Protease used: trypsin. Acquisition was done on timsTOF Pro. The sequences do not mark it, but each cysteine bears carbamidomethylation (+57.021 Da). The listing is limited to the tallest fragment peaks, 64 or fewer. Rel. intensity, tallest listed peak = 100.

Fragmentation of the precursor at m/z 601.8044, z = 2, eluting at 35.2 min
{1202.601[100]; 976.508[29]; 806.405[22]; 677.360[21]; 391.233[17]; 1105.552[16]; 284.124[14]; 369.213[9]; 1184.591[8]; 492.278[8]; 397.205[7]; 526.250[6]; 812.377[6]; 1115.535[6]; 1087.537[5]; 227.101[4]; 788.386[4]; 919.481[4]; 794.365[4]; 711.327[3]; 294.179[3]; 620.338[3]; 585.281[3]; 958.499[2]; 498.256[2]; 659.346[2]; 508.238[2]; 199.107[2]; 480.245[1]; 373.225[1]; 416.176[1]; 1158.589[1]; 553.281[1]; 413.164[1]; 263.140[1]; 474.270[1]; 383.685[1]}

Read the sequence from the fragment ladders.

Precursor neutral mass is 1201.594 Da (m/z 601.8044, charge state 2+).

y ladder, read from the C-terminal end, beginning with water plus a proton (19.018):
y2 294.179: +275.161 = a gap, perhaps F + K
y3 391.233: +97.054 = P
y4 492.278: +101.045 = T
y5 620.338: +128.060 = Q
y6 677.360: +57.022 = G
y7 806.405: +129.045 = E
y8 919.481: +113.076 = L/I
y9 976.508: +57.027 = G
y10 1105.552: +129.044 = E
Delta (MH+ - last y): 97.05 = P

Series: b; read from: N-terminus; start: a proton (1.007):
b2 227.101: +226.094 = a gap, perhaps E + P
b3 284.124: +57.023 = G
b4 397.205: +113.081 = L/I
b5 526.250: +129.045 = E
b7 711.327: +185.077 = a gap, perhaps A + N, or G + Q
b8 812.377: +101.050 = T
From the end of the b ladder to the whole peptide (MH+, less water): 372.21 = residues left unassigned

Partial sequence: PEGLEGQTP[275.161]. L stands for leucine or isoleucine, which have the same mass.

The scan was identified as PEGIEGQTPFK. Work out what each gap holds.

FK weighs 275.163, for the gap of 275.161.
Peptide mass: 1201.598 Da (calculated).

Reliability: 99%
Peak labels: 199.107 (a2), 227.101 (b2), 284.124 (b3), 294.179 (y2), 369.213 (a4), 373.225 (y3-18), 391.233 (y3), 397.205 (b4), 416.176 (internal EGQT), 474.270 (y4-18), 480.245 (y9-17(2+)), 492.278 (y4), 498.256 (a5), 508.238 (b5-18), 526.250 (b5), 553.281 (y10(2+)), 620.338 (y5), 659.346 (y6-18), 677.360 (y6), 711.327 (b7), 788.386 (y7-18), 794.365 (b8-18), 806.405 (y7), 812.377 (b8), 919.481 (y8), 958.499 (y9-18), 976.508 (y9), 1087.537 (y10-18), 1105.552 (y10), 1202.601 (prec)